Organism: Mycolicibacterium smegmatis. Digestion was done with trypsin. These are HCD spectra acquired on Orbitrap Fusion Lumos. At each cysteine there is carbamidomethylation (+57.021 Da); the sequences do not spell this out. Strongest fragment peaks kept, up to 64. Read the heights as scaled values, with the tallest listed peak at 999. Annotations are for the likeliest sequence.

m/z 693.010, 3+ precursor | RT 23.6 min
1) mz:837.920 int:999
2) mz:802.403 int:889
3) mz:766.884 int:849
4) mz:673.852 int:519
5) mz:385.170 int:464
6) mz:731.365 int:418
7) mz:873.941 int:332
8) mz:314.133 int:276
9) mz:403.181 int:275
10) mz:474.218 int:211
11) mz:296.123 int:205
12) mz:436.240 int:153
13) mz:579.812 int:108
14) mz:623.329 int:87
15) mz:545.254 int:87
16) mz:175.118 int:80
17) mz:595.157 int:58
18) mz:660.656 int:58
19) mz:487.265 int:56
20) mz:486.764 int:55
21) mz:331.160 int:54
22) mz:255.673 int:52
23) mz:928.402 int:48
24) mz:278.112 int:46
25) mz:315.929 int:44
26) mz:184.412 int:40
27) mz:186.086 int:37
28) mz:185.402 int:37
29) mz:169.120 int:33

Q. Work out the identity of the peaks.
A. 175.12 y1; 436.24 y8^2; 486.76 y9^2; 579.81 y11^2; 623.33 y12^2; 673.85 y13^2; 731.37 y14^2; 766.88 y15^2; 802.40 y16^2; 837.92 y17^2; 403.18 b4; 474.22 b5; 545.25 b6; 314.13 b3-18; 385.17 b4-18; 331.16 int(STAA); 487.27 y9^2 13C

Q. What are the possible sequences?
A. [Acetyl]-TSTAAAADTSSVTPGRPSTTR
Confidence: 99%

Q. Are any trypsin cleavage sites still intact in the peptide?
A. No.